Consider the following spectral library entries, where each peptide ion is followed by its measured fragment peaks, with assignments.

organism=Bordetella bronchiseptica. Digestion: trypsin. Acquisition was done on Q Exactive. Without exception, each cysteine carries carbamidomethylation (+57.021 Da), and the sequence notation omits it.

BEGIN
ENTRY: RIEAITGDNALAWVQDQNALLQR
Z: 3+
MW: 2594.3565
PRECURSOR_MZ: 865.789
#mz|int (%)|Annotation
101.071|6.2|immonium Q
120.081|6.7|
130.065|12.9|
132.081|13.3|
159.092|100.0|immonium W
175.119|24.6|y1
228.134|5.7|int. VQ
244.093|6.1|int. QD
258.123|12.9|int. AW
258.160|9.0|
286.152|8.5|y2-NH3
303.177|18.2|y2
388.146|6.8|int. TGDN
399.236|7.1|b3
416.261|23.8|y3
485.751|6.8|b9^2+
521.270|36.0|b10^2+
529.345|15.2|y4
540.203|6.5|
583.357|20.0|b5
600.383|8.9|y5
684.405|8.3|b6
714.424|12.9|y6
842.486|23.6|y7
856.451|19.2|b8
957.509|27.4|y8
970.497|13.6|b9
1013.537|10.3|a10
1041.531|37.7|b10
1068.545|10.1|y9-NH3
1085.568|53.9|y9
1126.620|7.5|a11
1154.613|12.8|b11
1184.638|28.9|y10
1197.658|13.4|a12
1225.653|46.5|b12
1370.719|16.8|y11
1383.741|5.7|a13
1411.732|8.8|b13
1441.753|11.5|y12
END
Reliability: 0.99

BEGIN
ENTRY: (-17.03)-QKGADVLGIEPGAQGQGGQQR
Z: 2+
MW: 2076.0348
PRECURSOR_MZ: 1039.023
#mz|int (%)|Annotation
101.071|6.6|immonium Q
104.402|17.2|
120.081|15.5|
129.102|13.5|
175.119|18.9|y1
226.118|6.9|int. PGA
240.134|12.0|b2
315.165|7.4|
343.158|9.5|int. GADV
368.193|11.2|b4
411.227|6.6|
417.592|8.8|
417.639|7.8|
437.213|8.4|
465.208|9.7|b5-H2O
482.259|10.1|
483.218|25.0|b5
545.282|6.2|y5
554.293|12.4|a6
582.288|15.1|b6
596.301|6.6|
599.344|9.3|
653.314|6.5|
667.383|6.7|
695.370|13.5|b7
730.358|8.4|y7
752.398|10.4|b8
837.482|7.5|a9
858.422|6.5|y8
865.478|7.7|b9
866.471|6.7|
974.533|19.0|
1083.527|100.0|y11
1175.647|27.2|
1212.574|38.0|y12
1382.667|48.7|y14
1383.691|25.4|
1495.754|19.0|y15
1496.722|7.3|
2137.340|6.4|
END
Reliability: 0.99

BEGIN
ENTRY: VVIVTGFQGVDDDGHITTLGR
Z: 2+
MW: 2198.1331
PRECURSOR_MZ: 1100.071
#mz|int (%)|Annotation
101.071|7.2|immonium Q
110.071|8.9|immonium H
120.081|16.5|immonium F
129.102|7.0|
136.076|6.0|
171.149|35.9|a2
175.119|15.1|y1
185.165|15.7|int. VI-CO
199.144|100.0|b2
201.123|11.6|int. VT
213.159|17.1|int. VI
232.140|21.9|y2
240.134|7.4|int. VTG-H2O
258.144|6.2|int. VTG
267.206|10.9|
296.196|6.1|int. IVT-H2O
306.145|7.0|int. TGF
312.228|68.6|b3
314.206|7.5|int. IVT
339.202|6.6|
345.224|10.4|y3
383.302|5.8|a4
405.213|5.9|int. VTGF
411.297|10.5|b4
446.272|15.8|y4
452.288|7.1|
547.320|30.2|y5
660.404|12.8|y6
854.483|42.1|y8
969.510|19.3|y9
1084.540|17.2|y10
1199.566|23.9|y11
1298.630|6.5|y12
1355.655|40.1|y13
1466.688|13.1|y14-NH3
1483.707|9.9|y14
1630.779|7.8|y15
1687.806|20.7|y16
1788.848|22.2|y17
1887.918|6.1|y18
END
Reliability: 0.99